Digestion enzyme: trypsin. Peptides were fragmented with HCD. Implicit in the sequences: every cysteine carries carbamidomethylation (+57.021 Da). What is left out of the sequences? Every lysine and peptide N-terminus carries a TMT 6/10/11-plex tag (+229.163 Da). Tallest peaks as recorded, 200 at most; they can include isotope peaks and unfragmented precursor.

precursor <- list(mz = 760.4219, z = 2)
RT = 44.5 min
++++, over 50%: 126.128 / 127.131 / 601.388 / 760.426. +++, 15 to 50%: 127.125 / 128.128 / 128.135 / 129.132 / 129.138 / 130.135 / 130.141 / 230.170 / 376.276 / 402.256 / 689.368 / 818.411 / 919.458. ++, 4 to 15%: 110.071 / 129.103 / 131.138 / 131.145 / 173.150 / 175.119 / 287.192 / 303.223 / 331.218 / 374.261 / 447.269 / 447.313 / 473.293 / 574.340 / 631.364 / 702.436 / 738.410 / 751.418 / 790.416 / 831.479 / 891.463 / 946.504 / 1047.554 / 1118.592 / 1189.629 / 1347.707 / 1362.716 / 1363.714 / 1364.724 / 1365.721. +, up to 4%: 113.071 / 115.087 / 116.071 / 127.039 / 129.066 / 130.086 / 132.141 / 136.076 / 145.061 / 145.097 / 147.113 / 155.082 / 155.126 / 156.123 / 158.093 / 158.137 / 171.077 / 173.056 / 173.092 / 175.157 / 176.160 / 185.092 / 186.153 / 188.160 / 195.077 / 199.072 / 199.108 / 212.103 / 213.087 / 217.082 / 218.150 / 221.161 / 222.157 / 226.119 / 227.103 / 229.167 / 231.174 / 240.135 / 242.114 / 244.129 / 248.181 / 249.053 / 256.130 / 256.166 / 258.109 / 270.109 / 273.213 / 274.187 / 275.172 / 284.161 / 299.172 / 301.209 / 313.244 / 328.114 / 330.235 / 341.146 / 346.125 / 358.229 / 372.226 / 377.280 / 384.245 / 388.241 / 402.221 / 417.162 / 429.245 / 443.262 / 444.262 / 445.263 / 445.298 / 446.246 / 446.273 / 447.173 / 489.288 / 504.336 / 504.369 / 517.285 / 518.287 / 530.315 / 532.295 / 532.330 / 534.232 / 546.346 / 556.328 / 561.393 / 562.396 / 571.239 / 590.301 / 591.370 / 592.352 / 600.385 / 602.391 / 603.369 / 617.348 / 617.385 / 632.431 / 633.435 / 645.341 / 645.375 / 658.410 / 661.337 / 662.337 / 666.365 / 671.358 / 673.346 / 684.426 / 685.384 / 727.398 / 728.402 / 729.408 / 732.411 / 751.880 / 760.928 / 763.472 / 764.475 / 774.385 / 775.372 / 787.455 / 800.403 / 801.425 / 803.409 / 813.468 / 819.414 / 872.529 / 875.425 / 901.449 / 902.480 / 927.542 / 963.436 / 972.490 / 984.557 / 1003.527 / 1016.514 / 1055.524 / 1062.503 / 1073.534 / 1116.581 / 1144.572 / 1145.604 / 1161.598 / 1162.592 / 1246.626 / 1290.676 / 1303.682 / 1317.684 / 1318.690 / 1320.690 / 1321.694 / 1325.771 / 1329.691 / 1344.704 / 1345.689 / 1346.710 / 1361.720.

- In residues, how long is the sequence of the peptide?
  Length: 11 residues.

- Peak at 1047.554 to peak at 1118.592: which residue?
  The residue matching the gap of 71.038 is alanine (A), residue mass 71.037.

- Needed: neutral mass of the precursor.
  The calculation (m/z − 1.00728) × 2 returns 1518.829 Da.

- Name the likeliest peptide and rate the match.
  {"TAATDETPGAK": 0.99}

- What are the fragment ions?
  126.128 [reporter] | 760.426 [prec^2] | 601.388 [y4] | 127.131 [reporter] | 230.170 [whole tag] | 129.132 [reporter] | 128.128 [reporter] | 128.135 [reporter] | 127.125 [reporter] | 129.138 [reporter] | 689.368 [b5] | 130.135 [reporter] | 818.411 [b6] | 130.141 [reporter] | 919.458 [b7] | 376.276 [y1] | 402.256 [b2] | 331.218 [b1] | 473.293 [b3] | 702.436 [y5] | 131.145 [reporter] | 131.138 [reporter] | 831.479 [y6] | 303.223 [a1] | 751.418 [prec-H2O^2] | 447.313 [y2] | 1189.629 [y10] | 374.261 [a2] | 1047.554 [y8] | 891.463 [a7] | 574.340 [b4] | 946.504 [y7] | 1118.592 [y9] | 790.416 [a6] | 504.336 [y3] | 445.298 [a3] | 1073.534 [b9] | 813.468 [y6-H2O] | 1144.572 [b10] | 901.449 [b7-H2O] | 155.082 [PG internal] | 217.082 [TD internal] | 602.391 [y4 13C] | 231.174 [whole tag 13C] | 671.358 [b5-H2O] | 546.346 [a4] | 384.245 [b2-H2O] | 1116.581 [a10] | 377.280 [y1 13C] | 760.928 [prec^2 13C] | 226.119 [PGA internal] | 199.072 [TD-H2O internal] | 145.097 [AT-CO internal] | 346.125 [TDE internal] | 800.403 [b6-H2O] | 173.092 [AT internal] | 129.066 [GA internal] | 199.108 [TP internal] | 556.328 [b4-H2O] | 256.130 [TPG internal] | 244.129 [AAT internal] | 684.426 [y5-H2O] | 447.173 [TDET internal] | 328.114 [TDE-H2O internal] | 1055.524 [b9-H2O] | 819.414 [b6 13C] | 417.162 [ATDE internal] | 132.141 [reporter 13C] | 1016.514 [b8]

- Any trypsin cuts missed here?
  None were missed.

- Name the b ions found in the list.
  b1, b2, b3, b4, b5, b6, b7, b8, b9 and b10.

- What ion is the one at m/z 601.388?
  m/z 601.388 is due to y4, that is, the last 4 residues (PGAK), charge 1+.

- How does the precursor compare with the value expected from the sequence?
  The error is -0.2 ppm, given a calculated m/z of 760.4220.